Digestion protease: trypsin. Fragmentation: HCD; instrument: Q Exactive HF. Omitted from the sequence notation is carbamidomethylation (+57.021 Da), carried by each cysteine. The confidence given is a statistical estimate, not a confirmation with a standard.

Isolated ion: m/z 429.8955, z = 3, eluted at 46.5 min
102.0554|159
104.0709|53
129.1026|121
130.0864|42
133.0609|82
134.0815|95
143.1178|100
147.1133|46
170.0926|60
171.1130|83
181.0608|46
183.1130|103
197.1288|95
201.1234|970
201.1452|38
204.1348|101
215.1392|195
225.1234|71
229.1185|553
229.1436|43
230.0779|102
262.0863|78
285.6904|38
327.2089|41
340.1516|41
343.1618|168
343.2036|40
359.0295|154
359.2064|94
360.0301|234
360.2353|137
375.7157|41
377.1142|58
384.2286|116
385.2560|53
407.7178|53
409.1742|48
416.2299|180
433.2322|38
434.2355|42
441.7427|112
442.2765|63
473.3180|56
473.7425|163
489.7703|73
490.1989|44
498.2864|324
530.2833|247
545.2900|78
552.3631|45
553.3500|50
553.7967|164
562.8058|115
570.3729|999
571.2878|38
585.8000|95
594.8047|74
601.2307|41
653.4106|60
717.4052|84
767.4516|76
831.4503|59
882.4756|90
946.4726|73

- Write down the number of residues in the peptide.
  A total of 11 residues.

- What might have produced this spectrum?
  1. VELDNM[Oxidation]PLRGK [99%]

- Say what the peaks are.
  [(102.0554, "imm. E"), (129.1026, "y1-H2O+"), (130.0864, "y1-NH3+"), (147.1133, "y1+"), (201.1234, "a2+"), (204.1348, "y2+"), (229.1185, "b2+"), (230.0779, "internal DN"), (262.0863, "internal NM[Oxidation]"), (285.6904, "y5++"), (327.2089, "y6-CH4SO++"), (343.1618, "internal LDN"), (343.2036, "y3-NH3+"), (359.2064, "y6++"), (360.2353, "y3+"), (377.1142, "internal DNM[Oxidation]"), (384.2286, "y7-CH4SO++"), (407.7178, "y7-NH3++"), (416.2299, "y7++"), (441.7427, "y8-CH4SO++"), (473.3180, "y4+"), (473.7425, "y8++"), (490.1989, "internal LDNM[Oxidation]"), (498.2864, "y9-CH4SO++"), (530.2833, "y9++"), (553.3500, "y5-NH3+"), (562.8058, "y10-CH4SO++"), (570.3729, "y5+"), (571.2878, "b10++"), (585.8000, "y10-H2O++"), (594.8047, "y10++"), (653.4106, "y6-CH4SO+"), (717.4052, "y6+"), (767.4516, "y7-CH4SO+"), (831.4503, "y7+"), (882.4756, "y8-CH4SO+"), (946.4726, "y8+")]

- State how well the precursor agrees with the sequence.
  The calculated value is m/z 429.8957, and the resulting error is -0.5 ppm.